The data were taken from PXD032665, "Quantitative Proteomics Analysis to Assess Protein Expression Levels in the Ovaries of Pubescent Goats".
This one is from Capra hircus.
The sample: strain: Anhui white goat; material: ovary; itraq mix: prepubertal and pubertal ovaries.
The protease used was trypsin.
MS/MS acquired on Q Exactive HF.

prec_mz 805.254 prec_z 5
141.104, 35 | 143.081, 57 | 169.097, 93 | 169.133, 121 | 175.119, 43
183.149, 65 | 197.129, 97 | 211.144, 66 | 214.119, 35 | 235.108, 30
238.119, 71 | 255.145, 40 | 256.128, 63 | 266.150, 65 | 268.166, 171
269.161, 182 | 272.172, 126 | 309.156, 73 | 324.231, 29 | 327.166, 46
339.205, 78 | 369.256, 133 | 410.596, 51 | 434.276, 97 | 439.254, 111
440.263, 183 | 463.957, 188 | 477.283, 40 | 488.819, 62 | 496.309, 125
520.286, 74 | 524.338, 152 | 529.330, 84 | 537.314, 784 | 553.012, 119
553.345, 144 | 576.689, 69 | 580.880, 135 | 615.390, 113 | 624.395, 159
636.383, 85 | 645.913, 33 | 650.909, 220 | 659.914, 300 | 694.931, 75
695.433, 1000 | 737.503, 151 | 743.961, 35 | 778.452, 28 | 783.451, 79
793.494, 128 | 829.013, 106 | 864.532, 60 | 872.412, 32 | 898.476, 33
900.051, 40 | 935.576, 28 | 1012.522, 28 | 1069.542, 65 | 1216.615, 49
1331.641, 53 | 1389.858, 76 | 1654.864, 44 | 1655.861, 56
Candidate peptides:
#1 (itraq8)-K(itraq8)PAAALSAAPVAAAAATPASAPLLDFGNDFVPPAPR: 99%
Elemental formula: C170[13C]14H293N47[15N]2O51; Theoretical neutral mass: 4021.2250 Da; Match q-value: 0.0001; From protein: Reticulon (RTN4, A0A452DU29); Location: 56-91; Species: Capra hircus; Precursor neutral mass: 4021.234 Da
Assigned peaks: 695.433 = b9(2+), 537.314 = y5, 659.914 = b8(2+), 650.909 = b8-18(2+), 440.263 = y4, 269.161 = y5(2+), 268.166 = int APV, 624.395 = b7(2+), 524.338 = b5(2+), 737.503 = b1, 580.880 = b6(2+), 369.256 = b1(2+), 793.494 = b11(2+), 272.172 = y2, 169.133 = int PV-28, 615.390 = b7-18(2+), 439.254 = int PLLD, 829.013 = b12(2+), 197.129 = int PV, 169.097 = int PA, 636.383 = y6, 783.451 = y7, 1389.858 = b9, 520.286 = y5-17, 238.119 = int PAS-18, 211.144 = int PL, 183.149 = int PL-28, 1069.542 = y10, 266.150 = int PPA, 256.128 = int PAS, 488.819 = b4(2+), 864.532 = b13(2+), 143.081 = int AA, 1655.861 = y15 iso1, 1331.641 = y12, 1216.615 = y11, 327.166 = int SAAP, 1654.864 = y15, 175.119 = y1, 900.051 = b14(2+), 255.145 = y2-17, 214.119 = int AAA, 743.961 = b10(2+), 898.476 = y8, 1012.522 = y9, 935.576 = b15(2+)